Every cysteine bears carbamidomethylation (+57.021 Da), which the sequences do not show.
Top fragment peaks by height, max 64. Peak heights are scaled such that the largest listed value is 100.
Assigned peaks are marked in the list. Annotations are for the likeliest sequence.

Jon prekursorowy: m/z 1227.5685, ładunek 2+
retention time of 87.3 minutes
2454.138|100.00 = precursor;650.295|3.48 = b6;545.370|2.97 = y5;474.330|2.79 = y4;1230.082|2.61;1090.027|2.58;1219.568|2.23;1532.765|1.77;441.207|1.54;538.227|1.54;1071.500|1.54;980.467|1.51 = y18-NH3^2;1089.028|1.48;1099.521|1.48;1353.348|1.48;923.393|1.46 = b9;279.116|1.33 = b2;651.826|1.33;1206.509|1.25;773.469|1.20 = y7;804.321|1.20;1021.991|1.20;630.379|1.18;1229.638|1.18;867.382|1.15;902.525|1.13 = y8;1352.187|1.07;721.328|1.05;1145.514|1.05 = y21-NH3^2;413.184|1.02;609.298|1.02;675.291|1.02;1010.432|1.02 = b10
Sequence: FMAQATSEGSSEYYEDLATLLK (strong, 90%)
PTMs: none
Monoisotopic mass: 2453.1308 Da
Matched intensity: 79%
Cleavages seen: 8 of 21

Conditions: Protein cleavage by trypsin. Instrument of acquisition: timsTOF Pro.